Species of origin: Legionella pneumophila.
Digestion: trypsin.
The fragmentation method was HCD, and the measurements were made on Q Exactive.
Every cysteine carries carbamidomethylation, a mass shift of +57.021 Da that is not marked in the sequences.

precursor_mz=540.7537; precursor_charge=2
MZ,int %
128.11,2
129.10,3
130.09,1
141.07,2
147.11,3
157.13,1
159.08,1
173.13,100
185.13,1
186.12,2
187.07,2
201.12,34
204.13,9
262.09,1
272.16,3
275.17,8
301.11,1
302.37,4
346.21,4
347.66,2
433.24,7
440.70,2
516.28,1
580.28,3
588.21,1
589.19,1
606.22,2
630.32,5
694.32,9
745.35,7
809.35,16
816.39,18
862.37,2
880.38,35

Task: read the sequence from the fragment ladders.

In neutral form, the 2+ precursor at m/z 540.7537 has a mass of 1079.493 Da.

y series (read from the C-terminus; start 19.018, water plus a proton):
y1 147.11: +128.09 = K
y2 204.13: +57.02 = G
y3 275.17: +71.04 = A
y4 346.21: +71.04 = A
y5 433.24: +87.03 = S
y6 580.28: +147.04 = M(+15.99)
y7 694.32: +114.04 = N
y8 809.35: +115.03 = D
y9 880.38: +71.03 = A
Intact peptide (MH+) less the final y ion: 200.12 = a gap consistent with L/I + S, or T + V

b ions, from the N-terminus, starting at a proton (1.007):
b2 201.12: +200.11 = a gap consistent with L/I + S, or T + V
b3 272.16: +71.04 = A

From these steps alone: <200.11>ADNM[Oxidation]SAAGK.

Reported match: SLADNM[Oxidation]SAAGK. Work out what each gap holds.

200.11 = SL (calculated 200.116)
Peptide mass: 1079.492 Da (calculated).

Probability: 0.99
Marked peaks: y1-H2O = 129.10 | y1-NH3 = 130.09 | int(SA-H2O) = 141.07 | y1 = 147.11 | int(LA-CO) = 157.13 | int(SA) = 159.08 | a2 = 173.13 | int(LA) = 185.13 | y2-H2O = 186.12 | int(AD) = 187.07 | b2 = 201.12 | y2 = 204.13 | int(NM[Oxidation]) = 262.09 | b3 = 272.16 | y3 = 275.17 | int(ADN) = 301.11 | y4 = 346.21 | y7++ = 347.66 | y5 = 433.24 | y9++ = 440.70 | y6-CH4SO = 516.28 | y6 = 580.28 | y7-CH4SO = 630.32 | y7 = 694.32 | y8-CH4SO = 745.35 | y8 = 809.35 | y9-CH4SO = 816.39 | y9-H2O = 862.37 | y9 = 880.38